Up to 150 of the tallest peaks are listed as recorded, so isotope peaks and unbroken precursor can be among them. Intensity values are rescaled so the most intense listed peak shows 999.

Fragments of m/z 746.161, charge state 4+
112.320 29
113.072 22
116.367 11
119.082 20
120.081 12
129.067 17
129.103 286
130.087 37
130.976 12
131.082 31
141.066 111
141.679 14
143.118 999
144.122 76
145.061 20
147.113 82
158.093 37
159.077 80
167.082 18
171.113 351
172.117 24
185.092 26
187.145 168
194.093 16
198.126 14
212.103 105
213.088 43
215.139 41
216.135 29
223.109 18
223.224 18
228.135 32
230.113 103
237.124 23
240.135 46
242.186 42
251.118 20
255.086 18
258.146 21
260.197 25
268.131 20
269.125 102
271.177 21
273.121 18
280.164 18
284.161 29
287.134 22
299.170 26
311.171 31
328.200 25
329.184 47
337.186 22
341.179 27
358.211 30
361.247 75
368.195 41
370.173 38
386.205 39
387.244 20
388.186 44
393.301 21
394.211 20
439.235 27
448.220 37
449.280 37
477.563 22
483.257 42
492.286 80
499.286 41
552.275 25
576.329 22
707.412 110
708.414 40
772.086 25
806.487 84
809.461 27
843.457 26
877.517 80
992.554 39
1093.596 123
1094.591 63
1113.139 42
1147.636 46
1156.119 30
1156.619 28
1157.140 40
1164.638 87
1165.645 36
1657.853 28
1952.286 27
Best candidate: AVGTQTLSGAGLLKMFNKATDAVSKMTIK (prob. 0.99)
PTMs: none; Calculated monoisotopic mass: 2980.6089 Da; Backbone bonds with an ion: 14 of 28; Source protein: Sorting nexin-1 (SNX1, Q13596); Species: Homo sapiens; Observed mass: 2980.615 Da; Order taken from the database: A1-V2, Q5-L7, S8-K18, S24-K25
Matched peaks:
147.113 y1 +K
260.197 y2 +I
361.247 y3 +T
492.286 y4 +M
707.412 y6 +SK
806.487 y7 +V
877.517 y8 +A
992.554 y9 +D
1093.596 y10 +T
1164.638 y11 +A
1156.119 y22++
171.113 b2 +AV
228.135 b3 +G
329.184 b4 +T
129.103 y1-H2O
130.087 y1-NH3
242.186 y2-H2O
1147.636 y22-NH3++
311.171 b4-H2O
439.235 b5-H2O
143.118 a2
129.067 internal-GA
131.082 internal-GT-CO
141.066 internal-GT-H2O
145.061 internal-SG
159.077 internal-GT
187.145 internal-TL-CO
198.126 internal-SK-H2O
212.103 internal-TQ-H2O
215.139 internal-TL
216.135 internal-SK
230.113 internal-TQ
240.135 internal-VGT-H2O
258.146 internal-VGT
269.125 internal-GTQ-H2O
273.121 internal-SGAG
287.134 internal-GTQ
299.170 internal-GAGL
386.205 internal-VGTQ
388.186 internal-GTQT
120.081 Imm-F
144.122 a2 isotope
172.117 b2 isotope
708.414 y6 isotope
1094.591 y10 isotope
1156.619 y22++ isotope
1165.645 y11 isotope

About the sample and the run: Organism: Homo sapiens. Proteolysis was carried out with trypsin. These are HCD spectra.